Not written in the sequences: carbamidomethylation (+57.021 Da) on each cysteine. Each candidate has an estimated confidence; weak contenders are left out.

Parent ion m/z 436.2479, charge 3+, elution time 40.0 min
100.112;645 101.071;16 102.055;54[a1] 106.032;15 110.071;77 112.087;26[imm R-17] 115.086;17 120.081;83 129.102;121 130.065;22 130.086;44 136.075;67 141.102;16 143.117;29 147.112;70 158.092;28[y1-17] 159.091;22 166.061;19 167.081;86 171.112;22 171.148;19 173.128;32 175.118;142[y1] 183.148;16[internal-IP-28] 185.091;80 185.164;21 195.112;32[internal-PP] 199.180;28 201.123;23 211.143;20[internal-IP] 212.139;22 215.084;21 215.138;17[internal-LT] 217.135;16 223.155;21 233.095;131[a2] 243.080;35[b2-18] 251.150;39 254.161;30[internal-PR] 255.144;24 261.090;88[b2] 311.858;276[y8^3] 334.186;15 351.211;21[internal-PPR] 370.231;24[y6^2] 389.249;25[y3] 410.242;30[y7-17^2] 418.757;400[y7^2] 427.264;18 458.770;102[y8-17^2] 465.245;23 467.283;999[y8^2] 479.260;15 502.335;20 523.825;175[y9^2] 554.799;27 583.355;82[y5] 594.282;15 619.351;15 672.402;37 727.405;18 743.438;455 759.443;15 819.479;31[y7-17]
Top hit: EMIPPRPPLTR - 99%
Mods: none; Monoisotopic mass: 1305.7227 Da; Precursor mass error: -0.7 ppm; Explained intensity: 54%; Bonds covered: 7 of 10; Source protein: Cilia- and flagella-associated protein 70 (CFAP70, Q5T0N1); Location: 492-502

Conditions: Organism: Homo sapiens. Sample details: material: ejaculated spermatozoa. The digest was prepared with trypsin. Fragmented by HCD.